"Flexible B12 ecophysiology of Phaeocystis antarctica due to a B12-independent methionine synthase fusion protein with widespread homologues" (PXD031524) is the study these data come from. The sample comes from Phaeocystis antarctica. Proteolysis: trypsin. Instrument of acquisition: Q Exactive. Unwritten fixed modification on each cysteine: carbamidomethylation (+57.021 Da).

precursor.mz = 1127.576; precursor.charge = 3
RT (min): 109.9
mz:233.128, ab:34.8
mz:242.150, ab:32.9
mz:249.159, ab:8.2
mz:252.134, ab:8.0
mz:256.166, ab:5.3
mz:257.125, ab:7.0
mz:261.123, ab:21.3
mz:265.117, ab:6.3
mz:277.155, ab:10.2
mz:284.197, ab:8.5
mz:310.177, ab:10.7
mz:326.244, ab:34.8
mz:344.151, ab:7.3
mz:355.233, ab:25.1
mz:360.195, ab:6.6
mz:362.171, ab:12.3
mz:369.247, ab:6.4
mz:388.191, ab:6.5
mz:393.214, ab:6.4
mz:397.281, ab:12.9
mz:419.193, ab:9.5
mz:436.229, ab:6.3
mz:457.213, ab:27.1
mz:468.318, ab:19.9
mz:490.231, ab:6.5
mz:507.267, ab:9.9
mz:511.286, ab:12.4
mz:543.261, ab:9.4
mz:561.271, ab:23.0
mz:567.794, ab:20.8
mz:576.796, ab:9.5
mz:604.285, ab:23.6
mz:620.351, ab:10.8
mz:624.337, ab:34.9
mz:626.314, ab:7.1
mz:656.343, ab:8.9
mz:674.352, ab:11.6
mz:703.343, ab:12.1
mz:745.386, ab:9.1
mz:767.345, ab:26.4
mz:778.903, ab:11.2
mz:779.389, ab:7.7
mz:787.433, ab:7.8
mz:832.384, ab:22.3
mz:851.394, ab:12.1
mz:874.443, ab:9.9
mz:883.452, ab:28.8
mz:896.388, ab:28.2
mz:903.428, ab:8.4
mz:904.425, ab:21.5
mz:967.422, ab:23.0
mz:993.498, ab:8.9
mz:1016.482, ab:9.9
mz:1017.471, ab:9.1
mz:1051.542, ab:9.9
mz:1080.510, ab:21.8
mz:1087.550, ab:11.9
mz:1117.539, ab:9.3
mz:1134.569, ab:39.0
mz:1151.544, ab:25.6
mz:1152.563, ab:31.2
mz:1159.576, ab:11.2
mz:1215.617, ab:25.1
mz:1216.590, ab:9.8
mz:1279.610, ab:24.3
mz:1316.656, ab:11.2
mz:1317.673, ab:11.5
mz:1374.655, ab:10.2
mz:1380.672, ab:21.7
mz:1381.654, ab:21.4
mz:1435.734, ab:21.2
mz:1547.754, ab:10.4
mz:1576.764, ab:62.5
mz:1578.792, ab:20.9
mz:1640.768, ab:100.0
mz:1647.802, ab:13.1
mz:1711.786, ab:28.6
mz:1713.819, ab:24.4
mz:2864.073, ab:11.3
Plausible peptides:
1) IIVAANADDPATLQYIAPYTGAALAEYFM[+15.9949]YK (prob. 0.90)
Modifications: oxidation on M29
Calculated monoisotopic mass: 3379.6686 Da
Bond coverage: 15 of 30
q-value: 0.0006
Protein match: ATP synthase subunit alpha (atpA, G9FIC2)
Location: 223-253
Measured neutral mass: 3379.706 Da
Residues the ladder does not order: I1-V3, N6-D9, P10-A11, T12-A17, P18-T20, G21-A22, Y30-K31
Peaks accounted for: int(VAA) (242.150) | int(AAL) (256.166) | int(AAN) (257.125) | int(IVA) (284.197) | y2 (310.177) | b3 (326.244) | int(IVAA) (355.233) | int(PYT) (362.171) | y3-CH4SO (393.214) | b4 (397.281) | int(PYTG) (419.193) | y3 (457.213) | b5 (468.318) | int(PYTGA) (490.231) | int(PATLQ) (511.286) | int(PYTGAA) (561.271) | y4 (604.285) | int(PATLQY) (674.352) | y5-CH4SO (703.343) | y5 (767.345) | y6-CH4SO (832.384) | b9 (883.452) | y6 (896.388) | y7-CH4SO (903.428) | y7 (967.422) | b11 (1051.542) | y8 (1080.510) | y9-CH4SO (1087.550) | y9 (1151.544) | y11 (1279.610) | y12-CH4SO (1316.656) | y14-CH4SO (1576.764) | y14 (1640.768) | y15-CH4SO (1647.802)